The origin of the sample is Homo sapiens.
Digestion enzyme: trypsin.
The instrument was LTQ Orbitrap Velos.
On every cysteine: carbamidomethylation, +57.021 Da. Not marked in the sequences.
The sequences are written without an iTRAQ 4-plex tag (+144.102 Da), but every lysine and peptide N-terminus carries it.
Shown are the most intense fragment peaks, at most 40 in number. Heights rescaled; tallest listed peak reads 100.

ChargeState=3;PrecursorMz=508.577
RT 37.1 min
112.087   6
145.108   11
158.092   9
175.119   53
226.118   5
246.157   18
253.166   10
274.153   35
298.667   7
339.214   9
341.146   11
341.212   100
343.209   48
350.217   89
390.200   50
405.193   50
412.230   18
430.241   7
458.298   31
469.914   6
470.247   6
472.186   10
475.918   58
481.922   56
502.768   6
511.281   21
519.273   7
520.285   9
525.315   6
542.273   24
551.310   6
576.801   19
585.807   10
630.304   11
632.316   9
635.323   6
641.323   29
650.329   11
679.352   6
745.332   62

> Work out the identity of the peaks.
y1 +R 175.119
y2 +A 246.157
y3 +P 343.209
y6 2+ +LRS[Phospho] 390.200
b1 +E 274.153
b2 +M 405.193
b4 +PQ 630.304
b5 +D 745.332
y1-NH3 158.092
y4-H3PO4 412.230
y6-H3PO4 2+ 341.212
y9-H3PO4 2+ 511.281
y10-H3PO4 2+ 576.801
b8-H3PO4 2+ 542.273
p-H3PO4 3+ 475.918
int(PQ) 226.118
int(PQD) 341.146
int(MPQD) 472.186
immonium R-NH3 112.087
cleaved tag 145.108

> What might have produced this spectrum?
EMPQDLRS[Phospho]PAR
Estimated confidence: 99%
Close rivals: n/a

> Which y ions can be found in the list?
y1, y2, y3 and y6.

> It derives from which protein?
Small glutamine-rich tetratricopeptide repeat-containing protein alpha (SGTA, O43765), residues 70 to 80.